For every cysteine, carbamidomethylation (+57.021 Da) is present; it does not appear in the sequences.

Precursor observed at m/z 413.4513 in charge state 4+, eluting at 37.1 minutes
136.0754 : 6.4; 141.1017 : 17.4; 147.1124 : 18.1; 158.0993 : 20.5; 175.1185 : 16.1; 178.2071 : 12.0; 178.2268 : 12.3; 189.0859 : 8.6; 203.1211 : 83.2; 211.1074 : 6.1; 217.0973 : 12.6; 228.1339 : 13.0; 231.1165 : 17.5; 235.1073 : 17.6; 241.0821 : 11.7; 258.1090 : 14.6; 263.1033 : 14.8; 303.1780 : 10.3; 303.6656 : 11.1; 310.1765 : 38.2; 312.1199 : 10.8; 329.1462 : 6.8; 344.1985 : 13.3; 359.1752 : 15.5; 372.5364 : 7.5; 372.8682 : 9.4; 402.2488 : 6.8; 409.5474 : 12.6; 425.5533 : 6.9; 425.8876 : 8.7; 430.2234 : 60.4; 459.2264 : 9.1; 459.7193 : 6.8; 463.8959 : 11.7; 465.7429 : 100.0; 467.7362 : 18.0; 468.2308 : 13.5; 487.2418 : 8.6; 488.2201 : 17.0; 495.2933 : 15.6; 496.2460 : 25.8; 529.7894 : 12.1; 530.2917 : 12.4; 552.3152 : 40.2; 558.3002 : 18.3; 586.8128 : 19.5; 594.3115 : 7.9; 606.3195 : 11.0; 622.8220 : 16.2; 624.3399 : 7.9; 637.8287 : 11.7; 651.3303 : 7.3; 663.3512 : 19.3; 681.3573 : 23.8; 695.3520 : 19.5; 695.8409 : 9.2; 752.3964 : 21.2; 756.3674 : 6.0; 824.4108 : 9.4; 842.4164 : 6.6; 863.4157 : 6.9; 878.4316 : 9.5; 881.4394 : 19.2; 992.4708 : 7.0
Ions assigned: y1 +R at 175.1185 | y2 +Q at 303.1780 | y3 +V at 402.2488 | y5++ +RE at 344.1985 | y7++ +GD at 430.2234 | y8++ +A at 465.7429 | y9++ +K(gg) at 586.8128 | y10++ +E at 651.3303 | b2 +FD at 263.1033 | y7-NH3 at 842.4164 | a2 at 235.1073
Top hit: FDSEK(gg)AGDREVQR
Confidence in the match: secure, 99%
Lower-ranked matches: -
PTMs: a diglycine remnant of ubiquitin on K5
Molecular formula: C67H107N23O26
Monoisotopic mass: 1649.7758 Da
Mass error: +0.2 ppm
Share of listed intensity explained: 26%
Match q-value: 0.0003
Protein: 26S proteasome regulatory subunit 6A (PSMC3, P17980)
Position in protein: 296-308
Organism: Homo sapiens
Residues whose order the peaks leave open: F1-D2, G7-D8, R9-E10

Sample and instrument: The specimen is from Homo sapiens. The sample was digested using trypsin. Peptides were fragmented with HCD and the spectra were recorded on Orbitrap Fusion Lumos.